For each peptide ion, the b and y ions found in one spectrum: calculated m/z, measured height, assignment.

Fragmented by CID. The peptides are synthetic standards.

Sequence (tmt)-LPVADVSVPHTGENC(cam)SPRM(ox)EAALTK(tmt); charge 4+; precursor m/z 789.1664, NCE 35
343.254 6 b1
376.276 7 y1
477.323 1 y2
539.375 6 b3
590.407 2 y3
610.413 5 b4
622.864 3 b10++
631.360 2 y9++
637.315 1 y15+++
661.445 5 y4
673.388 6 b11++
674.876 5 y10++
683.001 6 y16+++
701.898 1 b12++
715.352 1 y17+++
716.035 100 b18+++
725.440 26 b5
732.482 3 y5
754.892 6 y11++
765.047 6 b19+++
766.420 5 b13++
777.386 5 y19+++
808.061 1 b20+++
810.409 24 y20+++
811.913 5 y12++
824.508 2 b6
831.740 2 b21+++
855.419 2 b22+++
876.435 1 y13++
903.456 2 b15++
904.945 16 y14++
911.540 9 b7
926.797 2 b24+++
937.804 13 y24+++
946.972 5 b16++
955.469 13 y15++
1008.560 2 y7
1010.608 18 b8
1023.999 2 y16++
1072.525 40 y17++
1073.549 23 b18++
1107.661 2 b9
1122.059 1 y18++
1165.575 2 y19++

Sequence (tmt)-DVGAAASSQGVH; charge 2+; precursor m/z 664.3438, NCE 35
255.145 3 y2
312.167 8 y3
345.197 12 b1
414.204 1 y9++
440.225 2 y4
442.715 1 y10++
444.266 7 b2
492.249 2 y11++
501.287 5 b3
527.257 8 y5
572.324 15 b4
614.289 12 y6
643.361 60 b5
685.326 6 y7
714.398 31 b6
756.363 6 y8
801.430 16 b7
827.401 4 y9
884.422 9 y10
888.462 10 b8
983.490 7 y11
1016.521 15 b9
1073.542 26 b10
1172.611 100 b11

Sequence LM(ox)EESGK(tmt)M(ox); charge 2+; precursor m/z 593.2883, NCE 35
261.127 23 b2
334.186 4 y4++
390.169 17 b3
463.229 4 y6++
510.765 100 b7++
519.212 37 b4
523.311 13 y2
536.746 23 y7++
580.333 25 y3
606.244 7 b5
663.265 3 b6
667.365 52 y4
796.407 17 y5
925.450 36 y6
1020.523 4 b7

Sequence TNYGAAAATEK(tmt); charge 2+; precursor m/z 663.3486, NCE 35
216.098 5 b2
374.724 2 y5++
376.276 72 y1
379.161 8 b3
436.183 3 b4
474.272 2 y8++
505.318 59 y2
507.220 22 b5
555.803 59 y9++
578.257 17 b6
606.366 100 y3
612.825 1 y10++
649.294 25 b7
677.403 86 y4
720.331 19 b8
748.440 56 y5
819.477 36 y6
821.379 29 b9
890.514 6 y7
947.536 12 y8
950.421 12 b10
1110.599 1 y9

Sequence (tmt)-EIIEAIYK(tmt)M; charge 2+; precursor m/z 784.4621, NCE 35
359.213 62 b1
427.754 1 y5++
472.297 59 b2
507.316 32 y2
548.817 1 y7++
585.381 46 b3
605.359 1 y8++
670.380 71 y3
709.937 100 b8++
714.424 89 b4
785.461 9 b5
854.501 62 y5
898.545 54 b6
983.543 66 y6
1061.608 25 b7
1096.627 64 y7
1209.711 38 y8

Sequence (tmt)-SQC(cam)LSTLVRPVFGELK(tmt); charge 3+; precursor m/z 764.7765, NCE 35
317.202 7 b1
376.276 45 y1
445.261 12 b2
489.360 55 y2
605.291 26 b3
618.402 17 y3
637.395 21 y9++
637.858 83 b9++
675.424 24 y4
686.384 17 b10++
693.937 21 y10++
718.376 40 b4
735.919 67 b11++
744.461 45 y11++
787.977 33 y12++
805.408 10 b5
809.453 17 b12++
822.492 33 y5
837.964 7 b13++
844.519 19 y13++
902.485 76 b14++
906.455 17 b6
921.561 12 y6
924.534 40 y14++
959.027 12 b15++
988.564 50 y15++
1018.613 100 y7
1019.539 52 b7
1118.608 21 b8
1174.715 2 y8
1274.709 5 b9
1371.762 10 b10

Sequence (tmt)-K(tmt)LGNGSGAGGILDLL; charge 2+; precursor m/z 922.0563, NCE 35
536.829 2 b7++
587.428 3 b1
600.859 3 b9++
629.369 13 b10++
685.911 13 b11++
700.512 2 b2
742.453 10 b12++
799.967 100 b13++
856.509 16 b14++
871.577 2 b4
1015.630 2 b6
1072.651 1 b7
1143.689 3 b8
1200.710 1 b9
1257.732 2 b10
1370.816 2 b11